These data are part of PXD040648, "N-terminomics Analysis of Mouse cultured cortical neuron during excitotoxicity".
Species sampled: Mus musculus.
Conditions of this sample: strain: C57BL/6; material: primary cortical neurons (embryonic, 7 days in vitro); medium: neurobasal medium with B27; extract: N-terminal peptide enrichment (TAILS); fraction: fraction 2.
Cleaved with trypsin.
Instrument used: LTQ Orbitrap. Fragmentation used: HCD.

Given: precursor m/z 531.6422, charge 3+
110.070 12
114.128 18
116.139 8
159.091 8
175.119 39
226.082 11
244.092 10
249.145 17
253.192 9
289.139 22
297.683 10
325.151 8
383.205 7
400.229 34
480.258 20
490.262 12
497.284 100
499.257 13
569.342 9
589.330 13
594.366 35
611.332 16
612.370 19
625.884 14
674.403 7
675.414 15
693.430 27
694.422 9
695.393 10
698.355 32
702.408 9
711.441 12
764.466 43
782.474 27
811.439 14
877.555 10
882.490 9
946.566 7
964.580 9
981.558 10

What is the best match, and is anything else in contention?
- ENVIK[Dimethyl]VAISNPPQR - 90%

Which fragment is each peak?
175.12 -> y1, 226.08 -> b2-H2O, 244.09 -> b2, 249.15 -> y4^2, 297.68 -> b5-H2O^2, 325.15 -> b3-H2O, 383.21 -> y3-NH3, 400.23 -> y3, 480.26 -> y4-NH3, 497.28 -> y4, 569.34 -> y10^2, 594.37 -> b5-H2O, 611.33 -> y5, 612.37 -> b5, 625.88 -> y11^2, 675.41 -> y12^2, 693.43 -> b6-H2O, 694.42 -> b6-NH3, 698.36 -> y6, 711.44 -> b6, 764.47 -> b7-H2O, 782.47 -> b7, 811.44 -> y7, 877.56 -> b8-H2O, 882.49 -> y8, 964.58 -> b9-H2O, 981.56 -> y9

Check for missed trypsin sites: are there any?
No, none.

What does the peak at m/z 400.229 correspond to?
Assignment for m/z 400.229: y3, i.e. the last 3 residues (PQR), charge 1+.

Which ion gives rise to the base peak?
m/z 497.284 is y4: the last 4 residues (PPQR), charge 1+.

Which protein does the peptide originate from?
Spliceosome associated factor 3, U4/U6 recycling protein (Sart3, Q9JLI8), residues 868 to 881.